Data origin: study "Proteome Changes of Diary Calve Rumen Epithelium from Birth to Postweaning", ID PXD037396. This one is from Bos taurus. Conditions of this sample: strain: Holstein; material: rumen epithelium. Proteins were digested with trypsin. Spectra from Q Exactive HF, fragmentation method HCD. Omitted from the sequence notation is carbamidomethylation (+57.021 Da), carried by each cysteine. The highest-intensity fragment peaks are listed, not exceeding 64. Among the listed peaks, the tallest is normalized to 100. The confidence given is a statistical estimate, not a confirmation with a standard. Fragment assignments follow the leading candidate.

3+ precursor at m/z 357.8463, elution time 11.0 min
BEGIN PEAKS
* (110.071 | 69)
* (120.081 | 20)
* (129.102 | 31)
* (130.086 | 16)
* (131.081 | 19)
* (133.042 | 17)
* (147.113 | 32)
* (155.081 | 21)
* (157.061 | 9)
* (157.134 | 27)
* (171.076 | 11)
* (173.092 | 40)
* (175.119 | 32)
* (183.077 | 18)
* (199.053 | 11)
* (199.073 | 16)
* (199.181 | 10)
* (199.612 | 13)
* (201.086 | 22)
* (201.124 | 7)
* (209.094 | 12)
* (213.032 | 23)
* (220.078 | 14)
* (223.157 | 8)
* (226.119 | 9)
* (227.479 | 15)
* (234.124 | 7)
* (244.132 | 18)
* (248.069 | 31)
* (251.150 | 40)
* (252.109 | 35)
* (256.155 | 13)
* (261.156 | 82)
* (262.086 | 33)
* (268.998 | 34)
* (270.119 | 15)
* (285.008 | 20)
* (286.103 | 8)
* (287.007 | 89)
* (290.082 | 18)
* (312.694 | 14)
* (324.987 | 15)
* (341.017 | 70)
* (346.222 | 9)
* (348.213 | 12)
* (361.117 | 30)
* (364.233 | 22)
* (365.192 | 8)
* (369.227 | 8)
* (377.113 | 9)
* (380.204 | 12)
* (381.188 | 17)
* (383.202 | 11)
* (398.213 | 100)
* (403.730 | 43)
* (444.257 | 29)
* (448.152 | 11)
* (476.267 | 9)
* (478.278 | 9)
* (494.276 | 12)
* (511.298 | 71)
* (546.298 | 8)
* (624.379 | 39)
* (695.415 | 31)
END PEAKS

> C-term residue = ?
Lysine (K)

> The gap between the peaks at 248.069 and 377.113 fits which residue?
Measured gap 129.044 versus residue mass 129.043: a match to glutamate (E).

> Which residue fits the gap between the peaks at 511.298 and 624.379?
Observed difference: 113.081. Matching residue: leucine or isoleucine (L/I). Residue mass: 113.084.

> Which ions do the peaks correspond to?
{"y1 +K": 147.113, "y2 +N": 261.156, "y2²⁺": 131.081, "y3 +H": 398.213, "y3²⁺": 199.612, "y4 +L": 511.298, "y4²⁺": 256.155, "y5 +L": 624.379, "y5²⁺": 312.694, "y6 +A": 695.415, "y6²⁺": 348.213, "b2 +SC": 248.069, "b3 +E": 377.113, "b4 +A": 448.152, "y1-H2O": 129.102, "y1-NH3": 130.086, "y2-NH3": 244.132, "y3-H2O": 380.204, "y3-NH3": 381.188, "y4-NH3": 494.276, "y7-H2O²⁺": 403.730, "a2": 220.078, "EA-CO internal": 173.092, "EA-H2O internal": 183.077, "EA internal": 201.086, "LH-CO internal": 223.157, "LH internal": 251.150, "HN internal": 252.109, "CE-CO internal": 262.086, "CE internal": 290.082, "CEA internal": 361.117, "LLH internal": 364.233, "LHN internal": 365.192, "LLHN internal": 478.278, "imm H": 110.071, "imm C(cam)": 133.042}

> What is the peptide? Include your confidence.
SCEALLHNK
Confidence in the match: 99%

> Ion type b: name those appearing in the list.
b2, b3 and b4.

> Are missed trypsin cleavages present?
No missed cleavages.

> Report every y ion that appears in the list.
y1, y2, y3, y4, y5 and y6.